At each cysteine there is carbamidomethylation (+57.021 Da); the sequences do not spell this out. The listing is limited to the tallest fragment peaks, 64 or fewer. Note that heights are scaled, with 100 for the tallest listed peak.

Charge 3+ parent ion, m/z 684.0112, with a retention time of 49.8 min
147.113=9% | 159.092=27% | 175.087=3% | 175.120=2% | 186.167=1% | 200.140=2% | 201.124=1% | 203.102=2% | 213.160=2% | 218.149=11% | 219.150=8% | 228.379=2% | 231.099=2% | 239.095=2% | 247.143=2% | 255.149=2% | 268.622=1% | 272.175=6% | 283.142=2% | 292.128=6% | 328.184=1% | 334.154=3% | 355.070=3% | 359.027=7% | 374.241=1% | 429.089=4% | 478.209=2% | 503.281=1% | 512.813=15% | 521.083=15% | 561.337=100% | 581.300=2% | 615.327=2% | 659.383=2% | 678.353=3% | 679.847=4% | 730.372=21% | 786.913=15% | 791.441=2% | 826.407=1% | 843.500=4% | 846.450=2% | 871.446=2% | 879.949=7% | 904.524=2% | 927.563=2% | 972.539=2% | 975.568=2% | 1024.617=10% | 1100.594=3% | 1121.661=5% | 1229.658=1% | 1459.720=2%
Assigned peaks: 147.113 is y1, 159.092 is immonium W, 200.140 is y2-H2O, 201.124 is y2-NH3, 218.149 is y2, 292.128 is b3, 374.241 is y4, 478.209 is b4, 503.281 is y5, 615.327 is y11++, 659.383 is y6, 679.847 is y12++, 730.372 is y13++, 786.913 is y14++, 843.500 is y8, 871.446 is y15-NH3++, 879.949 is y15++, 972.539 is y9, 1100.594 is y10, 1229.658 is y11, 1459.720 is y13
Assignment: SGFWLTEEQEAIREGVAK
Match probability: 0.99
Precursor error: -2.4 ppm
Share of listed intensity explained: 37%
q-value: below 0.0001
Stretches of unproven order: S1-F3, A11-I12, G15-V16

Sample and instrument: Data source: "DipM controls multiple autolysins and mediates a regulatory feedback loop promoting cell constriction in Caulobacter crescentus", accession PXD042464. The specimen is from Caulobacter vibrioides. The sample: strain: NA1000 derivative; material: cells; extract: anti-FLAG co-immunoprecipitation after formaldehyde crosslinking. Proteolysis: trypsin. Note that the data were acquired on Q Exactive Plus with HCD fragmentation.